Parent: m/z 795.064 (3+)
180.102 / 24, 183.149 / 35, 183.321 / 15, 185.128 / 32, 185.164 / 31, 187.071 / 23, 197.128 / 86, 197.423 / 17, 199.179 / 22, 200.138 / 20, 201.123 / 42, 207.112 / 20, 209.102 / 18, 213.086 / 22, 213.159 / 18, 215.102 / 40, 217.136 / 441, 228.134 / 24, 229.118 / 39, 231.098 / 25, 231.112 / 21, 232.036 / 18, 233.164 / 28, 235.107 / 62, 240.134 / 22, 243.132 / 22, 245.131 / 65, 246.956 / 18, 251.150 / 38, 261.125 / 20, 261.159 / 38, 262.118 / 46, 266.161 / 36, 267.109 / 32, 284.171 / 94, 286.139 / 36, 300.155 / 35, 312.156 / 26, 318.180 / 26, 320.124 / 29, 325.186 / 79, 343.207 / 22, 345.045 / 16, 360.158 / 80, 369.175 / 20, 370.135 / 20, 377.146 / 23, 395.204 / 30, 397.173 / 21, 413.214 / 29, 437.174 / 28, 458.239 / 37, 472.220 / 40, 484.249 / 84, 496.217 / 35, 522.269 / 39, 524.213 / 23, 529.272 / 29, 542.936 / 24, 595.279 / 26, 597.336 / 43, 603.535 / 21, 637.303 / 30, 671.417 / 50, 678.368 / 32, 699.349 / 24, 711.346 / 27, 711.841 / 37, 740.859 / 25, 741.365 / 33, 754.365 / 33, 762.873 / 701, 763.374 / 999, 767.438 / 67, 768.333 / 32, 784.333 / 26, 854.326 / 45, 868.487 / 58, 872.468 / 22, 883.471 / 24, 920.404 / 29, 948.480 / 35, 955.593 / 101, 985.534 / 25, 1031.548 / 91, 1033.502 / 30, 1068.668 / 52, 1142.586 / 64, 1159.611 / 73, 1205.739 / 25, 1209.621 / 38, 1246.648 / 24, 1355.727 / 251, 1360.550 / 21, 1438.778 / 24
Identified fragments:
207.112	y3²⁺
217.136	a2
245.131	b2
262.118	internal FGG
266.161	y2-H2O
284.171	y2
318.180	internal GFL
320.124	internal DFG
325.186	internal PVQ
360.158	b3
377.146	internal DFGG
395.204	y3-H2O
413.214	y3
472.220	internal M(ox)PVQ
484.249	y4
597.336	y5
678.368	y12²⁺
767.438	y7
768.333	b7
868.487	y8
1031.548	y9
1142.586	y10-NH3
1159.611	y10
1355.727	y12
Interpretation: MIDFGGFLM(ox)PVQYTGIIAEHK
Match probability: 0.98
PTMs: oxidation on M9
Chemical formula: C110H167N25O30S2
Intensity explained: 33%
Bond coverage: 12 of 20
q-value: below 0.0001
Protein: Aminomethyltransferase (gcvT, Q8KBJ9)
Protein positions: 17-37
Species: Chlorobaculum tepidum

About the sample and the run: The sample originates from Chlorobaculum tepidum TLS. Sample conditions: material: whole cell lysate; time: 20 hours post incubation. Proteins were digested with trypsin. Fragmentation = HCD.